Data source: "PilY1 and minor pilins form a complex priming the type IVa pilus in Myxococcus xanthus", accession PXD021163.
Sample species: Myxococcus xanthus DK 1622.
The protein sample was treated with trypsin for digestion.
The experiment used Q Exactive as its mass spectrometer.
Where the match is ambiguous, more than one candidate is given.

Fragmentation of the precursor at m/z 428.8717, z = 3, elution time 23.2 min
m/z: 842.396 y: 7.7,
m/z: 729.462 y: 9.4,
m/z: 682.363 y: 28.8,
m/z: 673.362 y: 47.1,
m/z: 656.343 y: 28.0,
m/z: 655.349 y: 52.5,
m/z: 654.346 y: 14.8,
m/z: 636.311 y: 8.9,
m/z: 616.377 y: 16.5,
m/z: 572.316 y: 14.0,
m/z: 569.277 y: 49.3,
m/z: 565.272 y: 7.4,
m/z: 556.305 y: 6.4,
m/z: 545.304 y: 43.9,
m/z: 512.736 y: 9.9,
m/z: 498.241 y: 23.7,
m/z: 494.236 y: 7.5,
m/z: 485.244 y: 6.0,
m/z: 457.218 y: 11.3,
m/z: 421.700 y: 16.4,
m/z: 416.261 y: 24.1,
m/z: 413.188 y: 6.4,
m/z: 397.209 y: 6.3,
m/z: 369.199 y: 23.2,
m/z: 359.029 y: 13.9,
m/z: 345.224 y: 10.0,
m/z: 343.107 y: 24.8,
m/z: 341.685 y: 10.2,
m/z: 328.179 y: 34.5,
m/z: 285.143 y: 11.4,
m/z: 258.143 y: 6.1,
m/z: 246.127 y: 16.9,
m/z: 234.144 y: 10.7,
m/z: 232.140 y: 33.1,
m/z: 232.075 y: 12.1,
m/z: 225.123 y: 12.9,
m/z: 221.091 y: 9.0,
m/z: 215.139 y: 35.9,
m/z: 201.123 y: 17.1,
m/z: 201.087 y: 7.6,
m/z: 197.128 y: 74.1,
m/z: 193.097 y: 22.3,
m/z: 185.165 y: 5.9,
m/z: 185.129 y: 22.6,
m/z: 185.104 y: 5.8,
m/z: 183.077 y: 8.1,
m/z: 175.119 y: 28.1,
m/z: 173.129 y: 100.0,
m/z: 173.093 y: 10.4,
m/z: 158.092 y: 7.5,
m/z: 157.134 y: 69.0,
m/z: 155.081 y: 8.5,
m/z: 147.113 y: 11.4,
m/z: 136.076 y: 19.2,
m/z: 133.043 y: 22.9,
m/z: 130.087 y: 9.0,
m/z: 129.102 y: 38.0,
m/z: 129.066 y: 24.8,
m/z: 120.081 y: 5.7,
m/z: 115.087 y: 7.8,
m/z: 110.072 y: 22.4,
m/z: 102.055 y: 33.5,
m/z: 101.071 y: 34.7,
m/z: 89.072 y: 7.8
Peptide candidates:
  EIEAC(cam)LAEHGR (99%)
Mods: carbamidomethylation on C5
Calculated monoisotopic mass: 1283.5928 Da
Precursor mass error: +0.3 ppm
Matched intensity: 30%
Bond coverage: 8 of 10
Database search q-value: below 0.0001
From protein: Formiminoglutamate deiminase (hutF, Q1DDK2)
Residues: 246-256
Species: Myxococcus xanthus
Measured neutral mass: 1283.593 Da
Residues whose order the peaks leave open: E1-E3
Peak annotations: y1 (175.119), y2 (232.140), y3 (369.199), y3^2+ (185.104), y4 (498.241), y5 (569.277), y5^2+ (285.143), y6 (682.363), y6^2+ (341.685), y7 (842.396), y7^2+ (421.700), y8^2+ (457.218), y1-NH3 (158.092), y7-NH3^2+ (413.188), y9-H2O^2+ (512.736), b2-H2O (225.123), a1 (102.055), a2 (215.139), H immonium (110.072), C(cam) immonium (133.043)